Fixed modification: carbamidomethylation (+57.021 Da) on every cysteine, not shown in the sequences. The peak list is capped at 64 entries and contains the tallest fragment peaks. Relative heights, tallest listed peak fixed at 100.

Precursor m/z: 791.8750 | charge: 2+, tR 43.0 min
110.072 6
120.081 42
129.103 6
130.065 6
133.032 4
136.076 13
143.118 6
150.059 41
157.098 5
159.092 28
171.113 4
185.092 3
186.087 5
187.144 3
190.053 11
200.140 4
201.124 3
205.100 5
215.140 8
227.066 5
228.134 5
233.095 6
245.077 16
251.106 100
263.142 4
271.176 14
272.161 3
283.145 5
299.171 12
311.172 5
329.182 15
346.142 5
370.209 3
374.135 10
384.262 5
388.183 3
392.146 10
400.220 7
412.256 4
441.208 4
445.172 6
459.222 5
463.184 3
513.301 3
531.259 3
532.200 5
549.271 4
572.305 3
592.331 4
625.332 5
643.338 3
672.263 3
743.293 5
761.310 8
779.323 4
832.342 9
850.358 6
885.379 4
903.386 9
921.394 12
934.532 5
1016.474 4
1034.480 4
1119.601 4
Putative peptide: EDFASGTAAALAGGITM - 99%
Modified residues: none; Elemental formula: C67H107N17O25S; Calculated monoisotopic mass: 1581.7345 Da; Precursor error: +0.6 ppm; Backbone bonds with an ion: 9 of 16; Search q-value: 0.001; Source protein: Multifunctional protein CAD (CAD, P27708); Species: Homo sapiens; Measured neutral mass: 1581.735 Da; Stretches of unproven order: E1-D2, S5-A8, A12-I15
Peak labels: y2+ = 251.106 | F immonium = 120.081 | y1+ = 150.059 | b2+ = 245.077 | int. GGIT = 329.182 | b10+ = 921.394 | int. LAGG = 299.171 | b3-H2O+ = 374.135 | b3+ = 392.146 | b10-H2O+ = 903.386 | b9-H2O+ = 832.342 | b8-H2O+ = 761.310 | int. IT = 215.140 | b9+ = 850.358 | int. GI-CO = 143.118 | y2-H2O+ = 233.095 | b4-H2O+ = 445.172 | int. AGG = 186.087 | b5-H2O+ = 532.200 | int. GGI = 228.134 | b2-H2O+ = 227.066 | int. GI = 171.113 | b11+ = 1034.480 | b11-H2O+ = 1016.474 | b8+ = 779.323 | y6+ = 549.271 | y6-H2O+ = 531.259 | b4+ = 463.184 | int. IT-CO = 187.144 | int. GIT = 272.161

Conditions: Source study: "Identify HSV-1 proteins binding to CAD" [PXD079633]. Sampled organism(s): Homo sapiens. Enzyme used for proteolysis: trypsin. Which instrument and fragmentation? Q Exactive and HCD.